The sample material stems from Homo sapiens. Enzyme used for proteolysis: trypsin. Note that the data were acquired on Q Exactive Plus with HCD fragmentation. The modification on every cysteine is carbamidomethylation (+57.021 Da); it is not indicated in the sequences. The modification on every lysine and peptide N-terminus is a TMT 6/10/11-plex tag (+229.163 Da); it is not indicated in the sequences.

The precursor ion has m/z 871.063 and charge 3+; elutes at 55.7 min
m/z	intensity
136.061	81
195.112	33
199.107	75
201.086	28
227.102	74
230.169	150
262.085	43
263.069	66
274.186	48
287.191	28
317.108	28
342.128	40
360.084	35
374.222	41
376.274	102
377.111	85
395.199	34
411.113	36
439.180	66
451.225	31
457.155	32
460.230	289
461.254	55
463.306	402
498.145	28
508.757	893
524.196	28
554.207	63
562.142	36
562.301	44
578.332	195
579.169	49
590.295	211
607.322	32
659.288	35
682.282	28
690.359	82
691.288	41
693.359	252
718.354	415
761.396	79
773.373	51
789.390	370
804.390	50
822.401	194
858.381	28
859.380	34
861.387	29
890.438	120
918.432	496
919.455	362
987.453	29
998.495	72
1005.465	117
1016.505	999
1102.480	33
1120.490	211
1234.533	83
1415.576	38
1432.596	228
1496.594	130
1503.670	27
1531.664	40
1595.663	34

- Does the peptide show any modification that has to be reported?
  Yes, it has oxidation on M11.

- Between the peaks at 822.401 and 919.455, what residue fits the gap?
  The match is proline (P): gap 97.054, residue mass 97.053.

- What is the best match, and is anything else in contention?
  GSSEQAESDNM[Oxidation]DVPPEDDSK (99%)

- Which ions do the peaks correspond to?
  195.112  int(PP)
199.107  int(PE-CO)
201.086  int(AE)
227.102  int(PE)
230.169  cleaved tag
262.085  int(NM[Oxidation])
263.069  int(M[Oxidation]D)
287.191  b1+
317.108  int(SDN)
342.128  int(PED)
374.222  b2+
376.274  y1+
377.111  int(DNM[Oxidation])
439.180  int(PPED)
451.225  y6-H2O++
457.155  int(PEDD)
460.230  y6++
461.254  b3+
463.306  y2+
508.757  y7++
554.207  int(PPEDD)
562.301  a4+
578.332  y3+
590.295  b4+
690.359  a5+
693.359  y4+
718.354  b5+
761.396  a6+
789.390  b6+
804.390  y5-H2O+
822.401  y5+
890.438  a7+
918.432  b7+
919.455  y6+
987.453  b8-H2O+
998.495  y7-H2O+
1005.465  b8+
1016.505  y7+
1102.480  b9-H2O+
1120.490  b9+
1234.533  b10+
1432.596  b12-CH4SO+
1496.594  b12+
1531.664  b13-CH4SO+
1595.663  b13+

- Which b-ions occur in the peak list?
  b1, b2, b3, b4, b5, b6, b7, b8, b9, b10, b12 and b13.

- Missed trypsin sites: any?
  None were missed.